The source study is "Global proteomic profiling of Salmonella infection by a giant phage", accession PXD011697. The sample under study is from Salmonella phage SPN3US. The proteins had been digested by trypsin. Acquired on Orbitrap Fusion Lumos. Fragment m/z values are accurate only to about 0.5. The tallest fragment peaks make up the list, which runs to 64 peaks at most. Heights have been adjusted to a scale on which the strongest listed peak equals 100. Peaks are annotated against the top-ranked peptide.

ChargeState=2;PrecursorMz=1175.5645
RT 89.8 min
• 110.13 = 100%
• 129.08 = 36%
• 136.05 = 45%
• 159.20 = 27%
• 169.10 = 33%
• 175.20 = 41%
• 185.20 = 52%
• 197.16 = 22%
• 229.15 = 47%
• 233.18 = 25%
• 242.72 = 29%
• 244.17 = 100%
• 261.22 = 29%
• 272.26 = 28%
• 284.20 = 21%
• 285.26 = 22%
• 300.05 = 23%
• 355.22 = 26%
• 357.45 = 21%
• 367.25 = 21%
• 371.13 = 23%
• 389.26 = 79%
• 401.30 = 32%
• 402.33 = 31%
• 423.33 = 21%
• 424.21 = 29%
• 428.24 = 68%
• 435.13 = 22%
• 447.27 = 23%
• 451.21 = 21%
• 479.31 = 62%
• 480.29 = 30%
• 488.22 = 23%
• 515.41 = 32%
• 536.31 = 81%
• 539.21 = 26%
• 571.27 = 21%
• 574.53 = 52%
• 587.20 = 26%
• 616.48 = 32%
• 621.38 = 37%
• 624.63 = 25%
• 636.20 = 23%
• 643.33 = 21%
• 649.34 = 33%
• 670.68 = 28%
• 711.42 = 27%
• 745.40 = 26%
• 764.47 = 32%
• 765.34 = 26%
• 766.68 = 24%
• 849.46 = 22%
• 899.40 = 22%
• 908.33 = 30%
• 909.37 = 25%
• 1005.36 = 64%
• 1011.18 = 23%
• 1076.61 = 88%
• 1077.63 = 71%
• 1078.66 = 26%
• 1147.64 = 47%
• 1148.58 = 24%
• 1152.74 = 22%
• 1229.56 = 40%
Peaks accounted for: y2 +PK at 244.17, y4 +PS at 428.24, y5 +S at 515.41, y6 +T at 616.48, y7 +E at 745.40, b2 +DL at 229.15, b4 +IH at 479.31, b5 +G at 536.31, b6 +I at 649.34, b7 +D at 764.47, y1-H2O at 129.08, a4 at 451.21, a6 at 621.38, y8 or y15^2+ at 908.33, imm(H) at 110.13, imm(Y) at 136.05, imm(W) at 159.20
Proposed peptide: DLIHGIDYESWLYETSPSPK
Estimated confidence: 99%
Modified residues: none; Molecular formula: C108H156N24O35; Theoretical neutral mass: 2349.1165 Da; Explained intensity: 35%; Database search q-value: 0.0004; Observed mass: 2349.114 Da